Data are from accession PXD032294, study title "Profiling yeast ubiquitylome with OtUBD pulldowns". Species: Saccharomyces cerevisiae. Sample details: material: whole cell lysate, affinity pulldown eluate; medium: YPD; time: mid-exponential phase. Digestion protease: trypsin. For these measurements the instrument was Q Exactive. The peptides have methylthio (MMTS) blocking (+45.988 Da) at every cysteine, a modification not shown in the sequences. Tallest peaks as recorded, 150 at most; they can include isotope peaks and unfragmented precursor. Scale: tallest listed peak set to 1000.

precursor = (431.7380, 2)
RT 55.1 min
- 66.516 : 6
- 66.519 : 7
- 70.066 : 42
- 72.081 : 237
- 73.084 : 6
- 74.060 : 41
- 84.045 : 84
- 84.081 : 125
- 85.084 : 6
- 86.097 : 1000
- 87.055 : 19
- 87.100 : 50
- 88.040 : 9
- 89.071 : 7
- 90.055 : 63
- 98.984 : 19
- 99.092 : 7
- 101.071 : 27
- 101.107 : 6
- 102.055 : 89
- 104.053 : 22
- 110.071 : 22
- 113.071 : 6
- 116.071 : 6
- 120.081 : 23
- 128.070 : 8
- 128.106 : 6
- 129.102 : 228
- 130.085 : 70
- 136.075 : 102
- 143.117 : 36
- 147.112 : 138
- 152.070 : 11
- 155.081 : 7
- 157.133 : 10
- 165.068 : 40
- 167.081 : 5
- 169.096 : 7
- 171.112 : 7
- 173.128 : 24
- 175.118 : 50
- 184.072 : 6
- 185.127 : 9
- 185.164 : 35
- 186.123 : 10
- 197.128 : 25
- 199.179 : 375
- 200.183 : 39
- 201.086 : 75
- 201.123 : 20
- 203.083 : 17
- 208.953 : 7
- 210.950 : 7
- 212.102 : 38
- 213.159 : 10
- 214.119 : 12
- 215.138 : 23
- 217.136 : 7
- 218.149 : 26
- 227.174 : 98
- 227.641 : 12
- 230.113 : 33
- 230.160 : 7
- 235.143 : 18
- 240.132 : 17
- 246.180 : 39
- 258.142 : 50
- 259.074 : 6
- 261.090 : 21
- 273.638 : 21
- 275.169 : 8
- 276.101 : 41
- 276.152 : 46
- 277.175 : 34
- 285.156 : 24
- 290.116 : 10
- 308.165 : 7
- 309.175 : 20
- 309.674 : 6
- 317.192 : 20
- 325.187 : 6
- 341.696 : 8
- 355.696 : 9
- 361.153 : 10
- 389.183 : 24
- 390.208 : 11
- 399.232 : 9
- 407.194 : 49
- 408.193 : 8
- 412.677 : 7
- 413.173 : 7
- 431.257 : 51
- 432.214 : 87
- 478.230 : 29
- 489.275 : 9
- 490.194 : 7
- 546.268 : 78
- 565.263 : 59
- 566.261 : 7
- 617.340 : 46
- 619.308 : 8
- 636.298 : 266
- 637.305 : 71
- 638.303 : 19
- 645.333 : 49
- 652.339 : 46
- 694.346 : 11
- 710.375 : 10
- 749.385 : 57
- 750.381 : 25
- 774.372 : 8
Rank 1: LLASAMEK, probability 0.99
Molecular formula: C37H67N9O12S
Calculated mass: 861.4630 Da
Precursor mass error: -1.8 ppm
Explained intensity: 63%
Bonds covered: 7 of 7
From protein: Heat shock protein 60, mitochondrial (HSP60, P19882)
Position in protein: 182-189
Organism: Saccharomyces cerevisiae
Measured neutral mass: 861.461 Da
Order not fixed by the main ion series: none
Peaks accounted for:
mz,ion
147.112,y1
276.152,y2
407.194,y3
478.230,y4
565.263,y5
636.298,y6
749.385,y7
227.174,b2
129.102,y1-H2O
130.085,y1-NH3
258.142,y2-H2O
389.183,y3-H2O
199.179,a2
157.133,int. LA-CO
185.127,int. LA
203.083,int. AM
212.102,int. ASA-H2O
230.113,int. ASA
261.090,int. ME
290.116,int. SAM
361.153,int. ASAM
84.045,immonium E-H2O
84.081,immonium K-NH3
86.097,immonium L/I
101.107,immonium K
102.055,immonium E
104.053,immonium M
85.084,immonium K-NH3 M+1
87.100,immonium L/I M+1
200.183,a2 M+1
566.261,y5 M+1
637.305,y6 M+1
638.303,y6 M+2